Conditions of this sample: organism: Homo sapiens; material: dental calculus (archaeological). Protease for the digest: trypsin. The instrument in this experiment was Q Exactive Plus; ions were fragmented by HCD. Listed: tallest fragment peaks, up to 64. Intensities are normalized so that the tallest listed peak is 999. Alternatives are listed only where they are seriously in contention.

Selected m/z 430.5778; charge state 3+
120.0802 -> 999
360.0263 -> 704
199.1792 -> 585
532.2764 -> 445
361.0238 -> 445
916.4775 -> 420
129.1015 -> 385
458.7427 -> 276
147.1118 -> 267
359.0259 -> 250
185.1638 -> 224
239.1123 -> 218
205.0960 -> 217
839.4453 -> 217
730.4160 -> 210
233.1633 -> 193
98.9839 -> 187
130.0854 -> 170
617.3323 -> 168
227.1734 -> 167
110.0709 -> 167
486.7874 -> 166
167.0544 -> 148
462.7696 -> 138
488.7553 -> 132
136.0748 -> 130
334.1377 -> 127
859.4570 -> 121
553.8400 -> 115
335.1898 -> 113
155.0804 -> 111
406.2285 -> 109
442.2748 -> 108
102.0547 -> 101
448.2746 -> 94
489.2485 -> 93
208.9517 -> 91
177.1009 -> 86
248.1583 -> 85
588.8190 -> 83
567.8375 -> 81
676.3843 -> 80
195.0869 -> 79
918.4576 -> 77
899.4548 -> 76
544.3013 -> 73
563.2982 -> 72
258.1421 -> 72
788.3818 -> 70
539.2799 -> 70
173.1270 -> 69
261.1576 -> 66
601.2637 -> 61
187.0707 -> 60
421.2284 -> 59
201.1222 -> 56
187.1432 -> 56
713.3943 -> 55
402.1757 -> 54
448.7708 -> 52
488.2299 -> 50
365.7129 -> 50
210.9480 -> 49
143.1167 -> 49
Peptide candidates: {"ILFGEIERGQK": 0.50, "ILFGELERGQK": 0.50}
Observed mass: 1288.712 Da
Peak labels (top candidate):
| m/z | ion |
|---|---|
| 102.0547 | Imm-E |
| 120.0802 | Imm-F |
| 129.1015 | y1-H2O |
| 130.0854 | y1-NH3 |
| 147.1118 | y1 |
| 177.1009 | int FG-CO |
| 187.0707 | int GE |
| 199.1792 | a2 |
| 205.0960 | int FG |
| 227.1734 | b2 |
| 233.1633 | int LF-CO |
| 258.1421 | y2-NH3 |
| 261.1576 | int LF |
| 334.1377 | int FGE |
| 365.7129 | y6^2 |
| 421.2284 | y7-H2O^2 |
| 458.7427 | y8^2 |
| 532.2764 | y9^2 |
| 563.2982 | b10-H2O^2 |
| 588.8190 | y10^2 |
| 617.3323 | y5 |
| 713.3943 | y6-NH3 |
| 730.4160 | y6 |
| 859.4570 | y7 |
| 899.4548 | y8-NH3 |
| 916.4775 | y8 |